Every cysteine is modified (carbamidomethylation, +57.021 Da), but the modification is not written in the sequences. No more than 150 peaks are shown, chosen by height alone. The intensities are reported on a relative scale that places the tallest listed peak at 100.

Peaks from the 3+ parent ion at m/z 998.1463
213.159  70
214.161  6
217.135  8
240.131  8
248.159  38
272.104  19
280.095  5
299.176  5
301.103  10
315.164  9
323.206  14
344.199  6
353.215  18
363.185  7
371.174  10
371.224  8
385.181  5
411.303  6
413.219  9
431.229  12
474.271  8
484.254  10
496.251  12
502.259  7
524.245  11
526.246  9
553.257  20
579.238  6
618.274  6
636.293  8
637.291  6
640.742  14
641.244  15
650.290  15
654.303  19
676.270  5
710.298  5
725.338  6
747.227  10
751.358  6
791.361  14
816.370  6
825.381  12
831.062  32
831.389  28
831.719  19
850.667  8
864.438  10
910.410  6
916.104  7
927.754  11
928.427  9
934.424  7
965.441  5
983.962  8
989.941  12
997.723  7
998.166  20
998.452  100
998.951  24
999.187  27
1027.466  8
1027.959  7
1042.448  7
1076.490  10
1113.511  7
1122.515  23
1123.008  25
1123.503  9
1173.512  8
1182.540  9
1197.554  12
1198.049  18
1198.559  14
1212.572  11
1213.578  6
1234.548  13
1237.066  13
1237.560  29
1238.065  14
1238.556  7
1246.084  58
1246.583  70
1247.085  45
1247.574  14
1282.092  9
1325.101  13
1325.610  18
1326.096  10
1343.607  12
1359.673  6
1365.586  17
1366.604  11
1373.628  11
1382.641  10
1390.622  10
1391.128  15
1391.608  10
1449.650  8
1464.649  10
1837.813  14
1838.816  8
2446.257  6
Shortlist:
- VIMSAPPKDDTPIYVMGINHHQYDTK with a sodium ion in place of a proton (+21.982 Da); the site is not settled (fairly high, 90%)
Protein match: Glyceraldehyde-3-phosphate dehydrogenase (PF3D7_1462800, Q8IKK7); Position in protein: 119-144; Taxon: Plasmodium falciparum
Peak labels: 248.16 (y2) | 363.19 (y3) | 526.25 (y4) | 654.30 (y5) | 791.36 (y6) | 928.43 (y7) | 1042.45 (y8) | 1212.57 (y10) | 1343.61 (y11) | 1027.47 (y17 2+) | 1197.55 (y20 2+) | 1246.08 (y21 2+) | 1325.10 (y23 2+) | 1390.62 (y24 2+) | 213.16 (b2) | 344.20 (b3) | 431.23 (b4) | 502.26 (b5) | 1076.49 (b10) | 636.29 (y5-H2O) | 910.41 (y7-H2O) | 1237.07 (y21-H2O 2+) | 1237.56 (y21-NH3 2+) | 413.22 (b4-H2O) | 484.25 (b5-H2O) | 474.27 (a5) | 323.21 (internal-PPK) | 579.24 (internal-PKDD[+21.9819]T) | 214.16 (b2 M+1) | 637.29 (y5-H2O M+1) | 1027.96 (y17 2+ M+1) | 1198.05 (y20 2+ M+1) | 1198.56 (y20 2+ M+2) | 1213.58 (y10 M+1) | 1238.07 (y21-NH3 2+ M+1) | 1246.58 (y21 2+ M+1) | 1247.09 (y21 2+ M+2) | 1325.61 (y23 2+ M+1) | 1391.13 (y24 2+ M+1)

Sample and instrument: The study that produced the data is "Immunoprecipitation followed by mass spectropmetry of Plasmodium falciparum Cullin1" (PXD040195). Species sampled: Plasmodium falciparum 3D7. Sample conditions: material: parasite lysate (asexual erythrocytic stages); genotype: GFP-expressing control; treatment: GFP-Trap immunoprecipitation; time: asynchronous culture; medium: RPMI 1640-albumax with human erythrocytes; extract: GFP-Trap eluate, in-gel tryptic digest. Cleavage enzyme: trypsin. Mass spectrometer: Q Exactive HF. Fragmentation method: HCD.